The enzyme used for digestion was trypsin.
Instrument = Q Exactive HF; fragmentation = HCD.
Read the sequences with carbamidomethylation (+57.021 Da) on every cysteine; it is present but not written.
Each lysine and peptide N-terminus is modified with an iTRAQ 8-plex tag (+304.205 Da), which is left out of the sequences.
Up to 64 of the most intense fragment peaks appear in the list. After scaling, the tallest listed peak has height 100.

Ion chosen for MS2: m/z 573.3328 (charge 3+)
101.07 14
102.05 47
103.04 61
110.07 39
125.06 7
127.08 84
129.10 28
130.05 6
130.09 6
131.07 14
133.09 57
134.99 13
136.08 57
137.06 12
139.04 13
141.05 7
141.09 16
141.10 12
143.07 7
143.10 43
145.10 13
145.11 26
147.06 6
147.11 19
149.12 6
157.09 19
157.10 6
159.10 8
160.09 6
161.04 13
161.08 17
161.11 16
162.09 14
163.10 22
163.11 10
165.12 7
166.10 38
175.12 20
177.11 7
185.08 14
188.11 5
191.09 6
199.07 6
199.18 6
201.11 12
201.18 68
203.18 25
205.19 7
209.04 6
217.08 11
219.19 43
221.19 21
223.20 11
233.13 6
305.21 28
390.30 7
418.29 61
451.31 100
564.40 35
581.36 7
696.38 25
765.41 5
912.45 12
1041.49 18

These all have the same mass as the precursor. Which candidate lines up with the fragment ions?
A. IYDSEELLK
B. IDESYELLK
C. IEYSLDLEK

A, which is IYDSEELLK.

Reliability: secure
Peak assignments:
102.05	immonium E
136.08	immonium Y
305.21	intact tag
390.30	a1
418.29	b1
451.31	y1
564.40	y2
581.36	b2
696.38	b3
765.41	b4-H2O
912.45	b5
1041.49	b6